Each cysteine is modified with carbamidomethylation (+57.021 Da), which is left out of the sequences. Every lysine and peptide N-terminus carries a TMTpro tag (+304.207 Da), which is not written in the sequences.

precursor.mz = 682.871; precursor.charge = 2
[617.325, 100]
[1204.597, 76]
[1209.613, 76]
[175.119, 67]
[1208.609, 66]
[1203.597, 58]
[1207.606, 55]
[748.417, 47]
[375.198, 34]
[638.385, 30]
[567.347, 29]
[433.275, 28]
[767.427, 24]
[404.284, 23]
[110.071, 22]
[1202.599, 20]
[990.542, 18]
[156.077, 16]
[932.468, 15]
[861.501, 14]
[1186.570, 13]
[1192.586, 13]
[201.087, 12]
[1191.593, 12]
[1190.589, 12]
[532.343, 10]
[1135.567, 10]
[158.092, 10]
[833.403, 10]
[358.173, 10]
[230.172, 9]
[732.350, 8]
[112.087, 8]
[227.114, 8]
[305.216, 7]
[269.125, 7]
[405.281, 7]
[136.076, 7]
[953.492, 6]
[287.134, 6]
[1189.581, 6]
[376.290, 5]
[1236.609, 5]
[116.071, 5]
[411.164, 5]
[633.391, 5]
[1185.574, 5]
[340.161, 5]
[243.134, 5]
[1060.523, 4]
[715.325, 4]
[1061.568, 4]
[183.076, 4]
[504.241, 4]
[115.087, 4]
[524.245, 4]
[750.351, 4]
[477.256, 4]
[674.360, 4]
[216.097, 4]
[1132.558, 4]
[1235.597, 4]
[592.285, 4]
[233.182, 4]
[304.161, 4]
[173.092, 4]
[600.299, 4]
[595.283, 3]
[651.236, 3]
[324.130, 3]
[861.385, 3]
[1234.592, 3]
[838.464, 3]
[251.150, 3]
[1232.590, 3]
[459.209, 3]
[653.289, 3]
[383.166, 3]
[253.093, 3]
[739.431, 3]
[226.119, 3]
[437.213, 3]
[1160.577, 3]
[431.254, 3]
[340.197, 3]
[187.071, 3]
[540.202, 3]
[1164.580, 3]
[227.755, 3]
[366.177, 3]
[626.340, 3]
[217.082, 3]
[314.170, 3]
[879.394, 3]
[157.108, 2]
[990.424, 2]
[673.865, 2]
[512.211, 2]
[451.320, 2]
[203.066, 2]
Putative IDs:
* QVTDLEAER (0.99)
Formula: C51[13C]7H98N14[15N]2O21
Share of listed intensity explained: 36%
Bond coverage: 8 of 8
Protein: TNFAIP3-interacting protein 1 (TNIP1, Q15025)
Residues: 348-356
Order not fixed by the main ion series: none
Fragment matches: 112.087: imm R-NH3 | 157.108: y1-H2O | 158.092: y1-NH3 | 175.119: y1 | 287.134: y2-NH3 | 304.161: y2 | 305.216: intact tag | 314.170: internal LEA | 358.173: y3-NH3 | 375.198: y3 | 405.281: a1 | 433.275: b1 | 459.209: internal TDLE | 504.241: y4 | 532.343: b2 | 600.299: y5-NH3 | 617.325: y5 | 633.391: b3 | 673.865: prec-H2O++ | 674.360: prec-NH3++ | 715.325: y6-NH3 | 732.350: y6 | 748.417: b4 | 833.403: y7 | 861.501: b5 | 932.468: y8 | 990.542: b6 | 1061.568: b7

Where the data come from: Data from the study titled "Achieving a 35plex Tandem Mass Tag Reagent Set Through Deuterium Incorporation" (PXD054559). Taxonomy: Homo sapiens. Peptides were produced with trypsin as the protease. Spectra were acquired by HCD fragmentation.